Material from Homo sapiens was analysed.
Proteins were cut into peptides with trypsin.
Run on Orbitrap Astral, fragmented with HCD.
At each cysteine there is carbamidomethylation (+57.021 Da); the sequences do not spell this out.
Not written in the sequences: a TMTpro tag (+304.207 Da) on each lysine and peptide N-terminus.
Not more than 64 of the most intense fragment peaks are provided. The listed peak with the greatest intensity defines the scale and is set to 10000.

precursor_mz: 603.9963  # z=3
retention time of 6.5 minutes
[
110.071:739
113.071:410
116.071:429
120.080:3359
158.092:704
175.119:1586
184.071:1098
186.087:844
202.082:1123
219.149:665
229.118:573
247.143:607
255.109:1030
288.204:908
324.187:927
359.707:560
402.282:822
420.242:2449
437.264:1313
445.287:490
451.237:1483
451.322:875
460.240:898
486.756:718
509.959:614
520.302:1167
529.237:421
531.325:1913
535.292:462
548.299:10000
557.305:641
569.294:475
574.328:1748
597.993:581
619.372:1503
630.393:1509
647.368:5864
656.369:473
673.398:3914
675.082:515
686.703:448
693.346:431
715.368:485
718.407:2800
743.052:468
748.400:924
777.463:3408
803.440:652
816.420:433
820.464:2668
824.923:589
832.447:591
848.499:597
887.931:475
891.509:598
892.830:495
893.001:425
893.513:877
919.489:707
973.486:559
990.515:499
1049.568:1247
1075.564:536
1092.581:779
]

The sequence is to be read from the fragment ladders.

Precursor m/z 603.9963 at 3+ works out to 1808.967 Da neutral mass.

From a start of water plus a proton (19.018), the y ions read from the C-terminal end:
y1 175.119: +156.101 = R
y2 288.204: +113.085 = L/I
y3 445.287: +157.083 = R(+0.98)
y4 574.328: +129.041 = E
y5 673.398: +99.070 = V
y6 820.464: +147.066 = F
y7 891.509: +71.045 = A
y9 1092.581: +201.072 = possibly N + S (order not shown)
From the final y ion to the whole peptide (MH+): 717.39 = a gap, left open

From the N-terminus, the b series, with one proton (1.007) as its origin:
b1 420.242: +419.235 = D with the terminal +304.21
b2 548.299: +128.057 = Q
b3 647.368: +99.069 = V
b4 718.407: +71.039 = A
b5 832.447: +114.040 = N
b6 919.489: +87.042 = S
b7 990.515: +71.026 = A

So the match is DQVANSAFVER(cit)LR, and its mass works out to 1808.971 Da. Note that the steps do not separate L from I.

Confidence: 90%
Fragment ions: 120.08 = immonium F, 158.09 = y1-NH3, 175.12 = y1, 184.07 = NS-H2O internal, 186.09 = AN internal, 202.08 = NS internal, 219.15 = FV-CO internal, 229.12 = VE internal, 247.14 = FV internal, 288.20 = y2, 420.24 = b1, 445.29 = y3, 520.30 = a2, 548.30 = b2, 557.31 = y4-NH3, 574.33 = y4, 597.99 = precursor-H2O³⁺, 619.37 = a3, 647.37 = b3, 656.37 = y5-NH3, 673.40 = y5, 718.41 = b4, 803.44 = y6-NH3, 820.46 = y6, 832.45 = b5, 891.51 = y7, 919.49 = b6, 973.49 = b7-NH3, 990.52 = b7, 1075.56 = y9-NH3, 1092.58 = y9